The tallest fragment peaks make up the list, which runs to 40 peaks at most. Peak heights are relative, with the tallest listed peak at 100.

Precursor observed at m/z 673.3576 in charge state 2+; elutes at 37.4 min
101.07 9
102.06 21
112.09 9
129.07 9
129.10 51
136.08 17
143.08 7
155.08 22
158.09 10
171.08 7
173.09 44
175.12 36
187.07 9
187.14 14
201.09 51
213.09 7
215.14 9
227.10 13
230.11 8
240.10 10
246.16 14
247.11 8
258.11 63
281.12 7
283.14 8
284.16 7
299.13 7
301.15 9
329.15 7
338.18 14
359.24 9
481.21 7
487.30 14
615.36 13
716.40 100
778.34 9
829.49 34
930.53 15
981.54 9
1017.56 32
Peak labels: 101.07 Q immonium; 102.06 E immonium; 112.09 R-NH3 immonium; 129.07 int(GA); 158.09 y1-NH3; 173.09 a2; 175.12 y1; 187.07 int(EG); 187.14 int(TI-CO); 201.09 b2; 215.14 int(TI); 230.11 a3; 240.10 b3-H2O; 246.16 y2; 258.11 b3; 301.15 a4; 329.15 b4; 359.24 y3; 487.30 y4; 615.36 y5; 716.40 y6; 829.49 y7; 930.53 y8; 1017.56 y9
Sequences that fit:
1. AEGASTITQQLAR 99%
Theoretical neutral mass: 1344.6997 Da
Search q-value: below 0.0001
From protein: Penicillin-binding, 1A family protein (BG04_5503, A0A0B6ACC0)
Stretches of unproven order: A1-E2

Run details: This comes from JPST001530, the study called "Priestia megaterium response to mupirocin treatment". Sampled organism(s): Priestia megaterium NBRC 15308 = ATCC 14581. Sample conditions: strain: NBRC 15308 (ATCC 14581). Protease: trypsin. The instrument was Q Exactive.